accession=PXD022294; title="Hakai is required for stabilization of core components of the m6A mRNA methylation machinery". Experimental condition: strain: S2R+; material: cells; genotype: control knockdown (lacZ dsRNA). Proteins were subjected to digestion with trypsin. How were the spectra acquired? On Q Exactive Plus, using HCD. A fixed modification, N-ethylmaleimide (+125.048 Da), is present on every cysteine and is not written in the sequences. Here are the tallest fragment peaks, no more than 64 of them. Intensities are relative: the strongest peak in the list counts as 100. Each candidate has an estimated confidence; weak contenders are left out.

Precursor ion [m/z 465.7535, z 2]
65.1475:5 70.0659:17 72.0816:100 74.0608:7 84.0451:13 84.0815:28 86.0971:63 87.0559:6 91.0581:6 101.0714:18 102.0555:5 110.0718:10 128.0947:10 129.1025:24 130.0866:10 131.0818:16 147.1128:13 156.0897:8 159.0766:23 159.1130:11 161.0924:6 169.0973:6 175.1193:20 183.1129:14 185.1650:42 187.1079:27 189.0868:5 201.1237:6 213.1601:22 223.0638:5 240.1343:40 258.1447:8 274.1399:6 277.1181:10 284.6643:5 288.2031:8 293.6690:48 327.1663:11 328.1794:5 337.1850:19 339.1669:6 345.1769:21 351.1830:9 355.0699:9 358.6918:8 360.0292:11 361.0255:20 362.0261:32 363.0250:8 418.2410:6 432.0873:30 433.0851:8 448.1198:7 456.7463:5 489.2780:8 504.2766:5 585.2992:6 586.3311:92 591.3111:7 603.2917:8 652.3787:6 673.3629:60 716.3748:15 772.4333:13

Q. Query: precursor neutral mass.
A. Multiplying (m/z − 1.00728) by 2 gives a neutral mass of 929.492 Da.

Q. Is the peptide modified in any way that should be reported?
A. No, none to report.

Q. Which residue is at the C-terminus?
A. That is arginine (R).

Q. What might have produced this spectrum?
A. ASVSPATAAR
Match probability: 0.99

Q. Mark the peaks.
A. 70.07: imm. P, 72.08: imm. V, 74.06: imm. T, 131.08: a(2), 159.08: b(2), 159.11: int(SV-CO), 169.10: int(PA), 175.12: y(1), 187.11: int(SV), 240.13: b(3)-H2O, 258.14: b(3), 274.14: int(SVS), 284.66: y(6)-H2O 2+, 293.67: y(6) 2+, 327.17: b(4)-H2O, 328.18: y(7)-H2O 2+, 337.19: y(7) 2+, 345.18: b(4), 418.24: y(4), 456.75: precursor-H2O 2+, 489.28: y(5), 586.33: y(6), 673.36: y(7), 772.43: y(8)